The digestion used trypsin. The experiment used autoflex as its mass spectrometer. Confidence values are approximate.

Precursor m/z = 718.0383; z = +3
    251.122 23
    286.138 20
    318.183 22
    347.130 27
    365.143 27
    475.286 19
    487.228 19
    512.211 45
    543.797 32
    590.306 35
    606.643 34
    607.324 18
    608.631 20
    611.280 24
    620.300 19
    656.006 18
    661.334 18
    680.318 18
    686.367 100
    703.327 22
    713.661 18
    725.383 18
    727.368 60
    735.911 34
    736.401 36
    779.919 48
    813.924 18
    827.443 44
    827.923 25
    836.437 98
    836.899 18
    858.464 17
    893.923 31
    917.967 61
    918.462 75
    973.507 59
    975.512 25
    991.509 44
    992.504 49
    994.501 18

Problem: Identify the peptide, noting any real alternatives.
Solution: AVFYNSVN(deam)GIIFVHDLTNK (95%)

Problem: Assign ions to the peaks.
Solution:
- 475.29: y4
- 590.31: y5
- 727.37: y6
- 973.51: y8
- 543.80: y9++
- 686.37: y12++
- 735.91: y13++
- 836.44: y15++
- 917.97: y16++
- 991.51: y17++
- 661.33: y17+++
- 318.18: b3
- 827.44: y15-H2O++
- 827.92: y15-NH3++
- 994.50: b18-H2O++
- 286.14: N(deam)GI internal
- 365.14: YNS internal
- 512.21: FYNS internal
- 918.46: y16++ isotope